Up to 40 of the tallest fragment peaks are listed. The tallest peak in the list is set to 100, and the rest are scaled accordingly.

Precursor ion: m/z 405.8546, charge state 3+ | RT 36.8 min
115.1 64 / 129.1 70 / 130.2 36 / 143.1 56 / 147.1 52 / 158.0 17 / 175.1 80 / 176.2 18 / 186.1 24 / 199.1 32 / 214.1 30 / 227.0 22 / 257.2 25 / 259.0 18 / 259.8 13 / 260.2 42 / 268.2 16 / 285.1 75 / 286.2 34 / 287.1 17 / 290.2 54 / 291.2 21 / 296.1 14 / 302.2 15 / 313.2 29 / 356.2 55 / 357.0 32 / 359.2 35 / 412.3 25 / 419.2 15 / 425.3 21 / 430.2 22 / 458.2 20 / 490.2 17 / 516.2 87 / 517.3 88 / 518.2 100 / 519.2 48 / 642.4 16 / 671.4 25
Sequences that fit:
* FHAC[Carbamidomethyl]IAPEDR (confidence 0.99)
Modifications: carbamidomethylation on C4 | Stretches of unproven order: F1-H2, C4-P7
Assigned peaks: 175.1 (y1); 290.2 (y2); 419.2 (y3); 285.1 (b2); 143.1 (b2++); 356.2 (b3); 257.2 (a2); 516.2 (y4 or b4)

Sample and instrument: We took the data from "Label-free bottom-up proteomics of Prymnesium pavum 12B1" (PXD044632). Sample species: Prymnesium parvum. Sample conditions: strain: 12B1; material: lyophilized cell pellet; extract: tryptic peptides (urea/SDS lysate). Cleaved with trypsin. Recorded with HCD fragmentation (instrument: Orbitrap Fusion). MS2 resolution: low (0.5 m/z tolerance).